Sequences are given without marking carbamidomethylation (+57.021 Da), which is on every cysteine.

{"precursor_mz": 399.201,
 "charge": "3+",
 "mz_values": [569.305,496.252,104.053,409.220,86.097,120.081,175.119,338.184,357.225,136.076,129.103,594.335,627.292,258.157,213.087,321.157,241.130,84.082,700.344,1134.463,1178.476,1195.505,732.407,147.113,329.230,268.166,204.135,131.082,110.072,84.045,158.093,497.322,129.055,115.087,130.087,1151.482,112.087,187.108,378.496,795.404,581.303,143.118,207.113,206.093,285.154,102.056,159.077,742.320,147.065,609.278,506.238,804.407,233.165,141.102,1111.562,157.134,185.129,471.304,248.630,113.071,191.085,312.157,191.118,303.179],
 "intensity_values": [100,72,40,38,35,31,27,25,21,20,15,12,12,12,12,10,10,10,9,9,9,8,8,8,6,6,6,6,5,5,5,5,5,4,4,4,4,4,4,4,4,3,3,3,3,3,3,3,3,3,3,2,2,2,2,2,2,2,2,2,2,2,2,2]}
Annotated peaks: imm(M) = 104.053, imm(R-NH3) = 112.087, int(SA-CO) = 131.082, imm(Y) = 136.076, y_1-NH3 = 158.093, int(SA) = 159.077, y_1 = 175.119, int(PD) = 213.087, b_2-NH3 = 241.130, y_4++ = 248.630, b_2 = 258.157, b_5++ = 285.154, int(VPD) = 312.157, y_2-NH3 = 321.157, a_3 = 329.230, y_2 = 338.184, b_3 = 357.225, y_3 = 409.220, y_4 = 496.252, b_5 = 569.305, y_5-H2O = 609.278, y_5 = 627.292, b_6 = 700.344, y_6 = 742.320
Best candidate: TRVPDMSAYR - 99%
PTMs: none; Formula: C50H82N16O16S; Intensity explained: 64%; Bonds covered: 8 of 9; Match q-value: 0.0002; Order not fixed by the main ion series: T1-R2

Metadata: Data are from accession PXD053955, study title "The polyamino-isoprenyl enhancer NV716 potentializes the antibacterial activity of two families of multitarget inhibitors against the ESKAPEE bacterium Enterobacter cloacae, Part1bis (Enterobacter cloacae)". Sample source (organism): Enterobacter cloacae. Sample conditions: strain: ATCC 23355; material: cell lysate; extract: streptavidin enrichment of click-labelled proteins. Digestion was done with trypsin. The peptides were measured on Q Exactive Plus. Peaks come from MaxQuant's processed lists, in which most multiply charged fragments are given as 1+.